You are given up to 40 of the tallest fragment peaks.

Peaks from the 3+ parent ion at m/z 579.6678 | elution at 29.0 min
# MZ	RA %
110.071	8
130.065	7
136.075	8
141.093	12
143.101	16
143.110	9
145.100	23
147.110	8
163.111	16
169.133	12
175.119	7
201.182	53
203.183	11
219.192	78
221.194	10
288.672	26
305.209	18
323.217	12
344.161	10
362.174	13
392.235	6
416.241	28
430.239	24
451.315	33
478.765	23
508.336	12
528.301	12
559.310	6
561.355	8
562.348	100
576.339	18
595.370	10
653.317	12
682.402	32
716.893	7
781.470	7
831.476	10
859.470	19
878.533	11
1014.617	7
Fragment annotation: y1 +K[+304.2054] (451.315), y2 +G (508.336), y3 +S (595.370), y4 +S (682.402), y5 +V (781.470), b2 +[+304.2054]-RD (576.339), b2^2 (288.672), b4 +PW (859.470), b4^2 (430.239), b5^2 +P (478.765), b6^2 +V (528.301), b2-17 (559.310), a4 (831.476), cleaved tag (305.209)
First choice: [+304.2054]-RDPWPVSSGK[+304.2054], 0.99
Modifications: an iTRAQ 8-plex tag on the N-terminus and an iTRAQ 8-plex tag on K10
Elemental formula: C64[13C]14H125N21[15N]2O21
Calculated monoisotopic mass: 1735.9831 Da
Matched intensity: 34%
Bond coverage: 7 of 9
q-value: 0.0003
From protein: Protein transport protein SEC23 (C7M84_020707, A0A3R7SHH5)
Neutral mass: 1735.982 Da

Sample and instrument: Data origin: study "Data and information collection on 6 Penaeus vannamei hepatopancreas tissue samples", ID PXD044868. Material from Penaeus vannamei was analysed. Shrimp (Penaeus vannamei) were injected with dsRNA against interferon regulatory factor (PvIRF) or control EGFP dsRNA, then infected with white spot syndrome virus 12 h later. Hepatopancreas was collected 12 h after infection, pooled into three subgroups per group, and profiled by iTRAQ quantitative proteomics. Sample details: material: hepatopancreas; treatment: white spot syndrome virus infection; time: 12 h post infection. The enzyme used for digestion was trypsin. Instrument used: Q Exactive HF.